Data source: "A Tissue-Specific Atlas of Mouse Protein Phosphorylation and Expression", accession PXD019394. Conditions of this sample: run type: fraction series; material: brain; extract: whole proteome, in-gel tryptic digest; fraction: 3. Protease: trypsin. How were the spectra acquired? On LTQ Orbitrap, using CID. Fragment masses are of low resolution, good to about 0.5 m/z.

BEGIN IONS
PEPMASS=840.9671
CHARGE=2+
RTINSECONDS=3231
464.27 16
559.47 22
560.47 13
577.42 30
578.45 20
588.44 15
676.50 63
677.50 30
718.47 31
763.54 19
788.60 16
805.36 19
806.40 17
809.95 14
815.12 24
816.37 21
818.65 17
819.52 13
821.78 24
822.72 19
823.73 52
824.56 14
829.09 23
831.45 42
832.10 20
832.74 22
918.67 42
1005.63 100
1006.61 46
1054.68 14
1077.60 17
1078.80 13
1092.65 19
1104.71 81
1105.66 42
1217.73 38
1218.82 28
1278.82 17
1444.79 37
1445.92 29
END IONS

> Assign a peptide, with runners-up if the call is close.
VHNLLVSSLDTVQAGK (prob. 99%)

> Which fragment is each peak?
718.47 (y7), 831.45 (y8), 918.67 (y9), 1005.63 (y10), 1104.71 (y11), 1217.73 (y12), 1444.79 (y14), 464.27 (b4), 577.42 (b5), 676.50 (b6), 763.54 (b7), 1278.82 (b12), 559.47 (b5-H2O), 832.10 (precursor-H2O 2+), 677.50 (b6 isotope), 1006.61 (y10 isotope), 1105.66 (y11 isotope), 1218.82 (y12 isotope), 1445.92 (y14 isotope)

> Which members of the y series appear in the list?
y7, y8, y9, y10, y11, y12 and y14.

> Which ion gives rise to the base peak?
Ion y10 is the peak at m/z 1005.63: the last 10 residues (SSLDTVQAGK), charge 1+.

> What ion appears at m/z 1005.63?
For m/z 1005.63, the assignment is y10: the last 10 residues (SSLDTVQAGK), charge 1+.

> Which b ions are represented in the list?
b4, b5, b6, b7 and b12.